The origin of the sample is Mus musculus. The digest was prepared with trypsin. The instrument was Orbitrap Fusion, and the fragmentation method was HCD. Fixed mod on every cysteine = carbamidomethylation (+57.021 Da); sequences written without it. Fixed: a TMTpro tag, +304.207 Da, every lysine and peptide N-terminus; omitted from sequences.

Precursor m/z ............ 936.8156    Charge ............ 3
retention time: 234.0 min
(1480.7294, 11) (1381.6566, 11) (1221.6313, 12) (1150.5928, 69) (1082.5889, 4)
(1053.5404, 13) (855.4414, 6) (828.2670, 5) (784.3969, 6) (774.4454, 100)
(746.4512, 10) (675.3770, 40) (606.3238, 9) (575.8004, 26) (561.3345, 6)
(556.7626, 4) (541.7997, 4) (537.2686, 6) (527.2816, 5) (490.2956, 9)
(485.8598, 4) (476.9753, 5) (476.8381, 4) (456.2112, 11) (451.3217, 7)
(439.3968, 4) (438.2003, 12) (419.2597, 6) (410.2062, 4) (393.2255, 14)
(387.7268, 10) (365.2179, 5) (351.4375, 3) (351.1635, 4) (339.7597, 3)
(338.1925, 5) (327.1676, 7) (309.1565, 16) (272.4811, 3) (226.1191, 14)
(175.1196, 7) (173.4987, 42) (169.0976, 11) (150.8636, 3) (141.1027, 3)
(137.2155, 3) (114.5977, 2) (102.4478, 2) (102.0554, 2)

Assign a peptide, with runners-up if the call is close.
NAANVPAGTEVVCAPPTAYIDFAR (0.99)

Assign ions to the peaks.
mz,ion
175.1196,y1
393.2255,y3
784.3969,y6
855.4414,y7
1053.5404,y9
1150.5928,y10
575.8004,y10 2+
1221.6313,y11
1381.6566,y12
1480.7294,y13
419.2597,b1
490.2956,b2
561.3345,b3
675.3770,b4
774.4454,b5
1082.5889,b9-H2O
746.4512,a5
141.1027,PA-CO internal
169.0976,PA internal
226.1191,PAG internal
327.1676,PAGT internal
456.2112,PAGTE internal
102.0554,imm E

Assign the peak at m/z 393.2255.
Assignment for m/z 393.2255: y3, i.e. the last 3 residues (FAR), charge 1+.